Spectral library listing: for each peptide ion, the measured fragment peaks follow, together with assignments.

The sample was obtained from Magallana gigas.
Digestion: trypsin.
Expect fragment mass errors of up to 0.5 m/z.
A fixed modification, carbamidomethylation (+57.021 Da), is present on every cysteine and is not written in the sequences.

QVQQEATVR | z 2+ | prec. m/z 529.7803
175.12 [0.02] = y1+
274.25 [0.03] = y2+
339.22 [0.03] = b3-NH3+
375.31 [0.07] = y3+
407.52 [0.02]
414.85 [0.02]
416.34 [0.03] = y7++
446.29 [0.05] = y4+
467.22 [0.02] = b4-NH3+
471.86 [0.03]
480.91 [0.04]
485.31 [0.01]
494.26 [0.01]
511.30 [0.04]
512.39 [0.08]
513.30 [0.02]
520.85 [1.00] = prec-H2O++
521.75 [0.04]
575.30 [0.05] = y5+
596.26 [0.04] = b5-NH3+
667.23 [0.03] = b6-NH3+
686.40 [0.01]
703.35 [0.05] = y6+
704.36 [0.01] = y6+ isotope
768.32 [0.01] = b7-NH3+
831.42 [0.04] = y7+
832.40 [0.01] = y7+ isotope
849.38 [0.03]
Estimated probability: 99%

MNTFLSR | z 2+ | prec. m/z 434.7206
175.15 [0.02] = y1+
229.15 [0.02] = b2-NH3+
246.18 [0.07] = b2+
262.24 [0.03] = y2+
272.87 [0.02]
335.47 [0.10]
338.30 [0.03]
347.28 [0.03] = b3+
362.67 [0.03]
363.34 [0.02]
365.49 [0.41]
366.29 [0.05]
375.35 [0.05] = y3+
377.62 [0.02]
385.13 [0.03]
387.43 [0.03]
400.91 [0.09]
416.46 [0.03]
417.36 [0.07]
422.77 [0.09]
425.90 [1.00] = prec-H2O++
426.81 [0.03]
428.23 [0.03]
482.37 [0.07]
501.28 [0.19]
502.26 [0.05]
503.18 [0.04]
522.38 [0.09] = y4+
535.29 [0.02]
572.30 [0.24]
573.31 [0.08]
605.37 [0.03] = y5-H2O+
607.31 [0.02] = b5+
621.40 [0.02]
623.38 [0.17] = y5+
632.32 [0.04]
682.39 [0.06]
729.36 [0.03]
737.45 [0.06] = y6+
800.38 [0.02]
Estimated probability: 99%

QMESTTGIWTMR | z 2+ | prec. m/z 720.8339
306.31 [0.01]
372.22 [0.01] = b3-NH3+
407.32 [0.05] = y3+
508.46 [0.01]
524.28 [0.01]
542.24 [0.03]
593.37 [0.18] = y4+
594.39 [0.03] = y4+ isotope
625.24 [0.02]
643.33 [0.05]
644.34 [0.01]
660.42 [0.01]
682.11 [0.01]
685.56 [0.02]
694.28 [0.08]
694.99 [0.04]
700.29 [0.06]
701.37 [0.02]
703.18 [0.09]
703.91 [0.02]
706.32 [0.03] = y5+
712.08 [1.00] = prec-H2O++
713.07 [0.03]
763.45 [0.09] = y6+
764.41 [0.03] = y6+ isotope
812.55 [0.01]
813.43 [0.01]
831.42 [0.06] = b8-NH3+
832.54 [0.02] = b8-NH3+ isotope
848.44 [0.02] = b8+
864.51 [0.07] = y7+
865.44 [0.02] = y7+ isotope
965.54 [0.02] = y8+
966.59 [0.01] = y8+ isotope
1017.47 [0.02] = b9-NH3+
1034.53 [0.01]
1052.52 [0.04] = y9+
1053.61 [0.01] = y9+ isotope
1181.55 [0.04] = y10+
1182.69 [0.03] = y10+ isotope
Estimated probability: 99%

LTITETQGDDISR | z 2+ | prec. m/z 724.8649
235.15 [0.05]
285.20 [0.05]
429.35 [0.05] = b4+
480.27 [0.05]
490.25 [0.07] = y4+
522.25 [0.06]
540.28 [0.09] = b5-H2O+
558.30 [0.07] = b5+
582.52 [0.07]
593.82 [0.16]
605.33 [0.06] = y5+
608.67 [0.05]
609.32 [0.06]
617.90 [0.26] = y11++
641.37 [0.06] = b6-H2O+
662.35 [0.33] = y6+
663.31 [0.08] = y6+ isotope
703.15 [0.05]
706.67 [0.18]
707.45 [0.26]
715.95 [1.00] = prec-H2O++
716.94 [0.06]
769.39 [0.10] = b7-H2O+
787.42 [0.08] = b7+
790.35 [0.16] = y7+
856.48 [0.07]
891.41 [0.36] = y8+
892.45 [0.12] = y8+ isotope
959.49 [0.05] = b9+
970.47 [0.07]
1020.44 [0.15] = y9+
1021.46 [0.07] = y9+ isotope
1026.43 [0.12]
1027.47 [0.05]
1121.46 [0.21] = y10+
1122.47 [0.09] = y10+ isotope
1163.55 [0.10]
1186.48 [0.32]
1187.53 [0.19]
1234.51 [0.06] = y11+
Estimated probability: 99%